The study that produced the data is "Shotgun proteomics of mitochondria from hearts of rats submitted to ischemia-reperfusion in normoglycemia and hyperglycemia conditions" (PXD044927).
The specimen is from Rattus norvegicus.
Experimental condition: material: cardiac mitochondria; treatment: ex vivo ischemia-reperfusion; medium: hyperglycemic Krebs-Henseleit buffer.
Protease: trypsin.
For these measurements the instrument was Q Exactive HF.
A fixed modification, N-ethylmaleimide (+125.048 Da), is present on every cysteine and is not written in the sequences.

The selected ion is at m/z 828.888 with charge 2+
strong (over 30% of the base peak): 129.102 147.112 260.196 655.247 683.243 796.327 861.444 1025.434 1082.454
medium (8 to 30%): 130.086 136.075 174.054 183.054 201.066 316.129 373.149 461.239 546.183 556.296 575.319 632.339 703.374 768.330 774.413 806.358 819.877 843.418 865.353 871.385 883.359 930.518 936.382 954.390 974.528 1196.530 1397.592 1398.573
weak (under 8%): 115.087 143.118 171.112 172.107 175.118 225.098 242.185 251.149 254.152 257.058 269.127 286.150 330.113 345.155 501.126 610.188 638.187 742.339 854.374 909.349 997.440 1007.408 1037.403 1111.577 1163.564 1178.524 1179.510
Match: CTTDHISAAGPW(+31.99)LK - 90%
Modifications: dioxidation on W12 | Formula: C72H109N19O24S | Calculated monoisotopic mass: 1655.7614 Da | Explained intensity: 77% | Cleavages seen: 11 of 13 | Species: Rattus norvegicus | Measured neutral mass: 1655.761 Da
Peaks accounted for: 147.112 -> y1+ | 260.196 -> y2+ | 575.319 -> y4+ | 632.339 -> y5+ | 703.374 -> y6+ | 774.413 -> y7+ | 861.444 -> y8+ | 974.528 -> y9+ | 1111.577 -> y10+ | 556.296 -> y10++ | 330.113 -> b2+ | 546.183 -> b4+ | 683.243 -> b5+ | 796.327 -> b6+ | 883.359 -> b7+ | 954.390 -> b8+ | 1025.434 -> b9+ | 1082.454 -> b10+ | 1179.510 -> b11+ | 129.102 -> y1-H2O+ | 130.086 -> y1-NH3+ | 242.185 -> y2-H2O+ | 461.239 -> y3-NH3+ | 865.353 -> b7-H2O+ | 936.382 -> b8-H2O+ | 201.066 -> a1+ | 655.247 -> a5+ | 768.330 -> a6+ | 997.440 -> a9+ | 819.877 -> prec-H2O++ | 251.149 -> int(HI) | 316.129 -> int(PW(+31.99)) | 373.149 -> int(GPW(+31.99))